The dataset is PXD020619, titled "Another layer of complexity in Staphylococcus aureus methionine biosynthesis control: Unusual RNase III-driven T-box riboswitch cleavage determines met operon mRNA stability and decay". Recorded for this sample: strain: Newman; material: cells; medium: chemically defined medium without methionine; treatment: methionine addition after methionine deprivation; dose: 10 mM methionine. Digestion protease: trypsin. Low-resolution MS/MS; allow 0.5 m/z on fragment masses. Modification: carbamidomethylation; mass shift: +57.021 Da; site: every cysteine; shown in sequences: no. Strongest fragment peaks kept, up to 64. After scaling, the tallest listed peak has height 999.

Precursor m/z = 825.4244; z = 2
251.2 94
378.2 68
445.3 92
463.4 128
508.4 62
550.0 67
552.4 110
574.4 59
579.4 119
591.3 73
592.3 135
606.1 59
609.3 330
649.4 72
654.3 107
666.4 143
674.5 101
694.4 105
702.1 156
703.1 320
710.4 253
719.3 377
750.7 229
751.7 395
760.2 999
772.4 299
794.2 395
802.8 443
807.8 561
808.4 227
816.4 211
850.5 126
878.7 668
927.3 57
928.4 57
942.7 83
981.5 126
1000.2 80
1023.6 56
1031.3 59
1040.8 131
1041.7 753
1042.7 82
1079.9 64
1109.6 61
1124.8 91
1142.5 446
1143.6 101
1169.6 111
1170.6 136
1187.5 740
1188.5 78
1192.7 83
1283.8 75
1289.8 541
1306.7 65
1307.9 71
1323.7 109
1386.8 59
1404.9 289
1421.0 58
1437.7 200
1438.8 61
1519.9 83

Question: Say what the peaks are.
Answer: 508.4 -> y4, 609.3 -> y5 +T, 772.4 -> y6 +Y, 1187.5 -> y10, 1323.7 -> y11 +K[+8.0142], 1437.7 -> y12 +N, 719.3 -> y12++, 463.4 -> b4, 674.5 -> b6 +PN, 878.7 -> b8 +GF, 1041.7 -> b9 +Y, 1142.5 -> b10 +T, 1289.8 -> b11 +F, 1404.9 -> b12 +D, 703.1 -> b12++, 591.3 -> y5-H2O, 592.3 -> y5-NH3, 1169.6 -> y10-H2O, 1170.6 -> y10-NH3, 1306.7 -> y11-NH3, 710.4 -> y12-H2O++, 445.3 -> b4-H2O, 1023.6 -> b9-H2O, 1124.8 -> b10-H2O, 1386.8 -> b12-H2O, 850.5 -> a8, 760.2 -> b13++ or y13-H2O++, 816.4 -> precursor-H2O++, 1042.7 -> b9 13C, 1143.6 -> b10 13C, 1188.5 -> y10 13C, 1438.8 -> y12 13C

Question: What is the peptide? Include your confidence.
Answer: LVNK[+8.0142]PNGFYTFDNL
P(correct): 0.99

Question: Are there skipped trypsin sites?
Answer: Missed sites: 0.